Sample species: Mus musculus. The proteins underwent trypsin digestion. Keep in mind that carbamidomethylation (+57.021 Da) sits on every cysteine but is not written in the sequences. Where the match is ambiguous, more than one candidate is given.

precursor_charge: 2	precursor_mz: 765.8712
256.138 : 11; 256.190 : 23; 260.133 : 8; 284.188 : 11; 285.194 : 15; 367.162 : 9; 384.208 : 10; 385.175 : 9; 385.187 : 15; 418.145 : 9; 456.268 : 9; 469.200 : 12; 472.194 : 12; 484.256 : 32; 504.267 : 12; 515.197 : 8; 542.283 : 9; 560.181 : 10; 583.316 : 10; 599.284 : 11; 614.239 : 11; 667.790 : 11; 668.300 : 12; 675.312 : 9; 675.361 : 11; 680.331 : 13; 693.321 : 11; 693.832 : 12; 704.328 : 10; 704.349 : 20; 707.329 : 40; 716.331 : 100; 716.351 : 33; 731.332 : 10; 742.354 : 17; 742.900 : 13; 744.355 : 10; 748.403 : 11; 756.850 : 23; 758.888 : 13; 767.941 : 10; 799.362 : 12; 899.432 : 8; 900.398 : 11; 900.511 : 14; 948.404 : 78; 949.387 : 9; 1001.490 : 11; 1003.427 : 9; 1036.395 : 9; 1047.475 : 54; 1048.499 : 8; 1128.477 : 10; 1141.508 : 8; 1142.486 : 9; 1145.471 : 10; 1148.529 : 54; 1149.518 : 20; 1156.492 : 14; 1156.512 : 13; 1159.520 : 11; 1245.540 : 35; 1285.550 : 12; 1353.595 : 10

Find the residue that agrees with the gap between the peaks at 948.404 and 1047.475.
The spacing comes out at 99.071. That corresponds to valine (V), residue mass 99.068.

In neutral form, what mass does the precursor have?
1529.728 Da = 2 × (m/z − 1.00728).

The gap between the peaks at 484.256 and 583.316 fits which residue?
The gap is 99.060, which matches valine (V), residue mass 99.068.

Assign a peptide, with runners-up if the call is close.
VPWTVDEAEDLEK (99%)

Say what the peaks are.
504.267 y4
704.349 y6
948.404 y8
1047.475 y9
1148.529 y10
716.331 y12^2+
484.256 b4
583.316 b5
1142.486 b10
707.329 y12-H2O^2+
680.331 b6-H2O
756.850 p-H2O^2+
385.187 PWT internal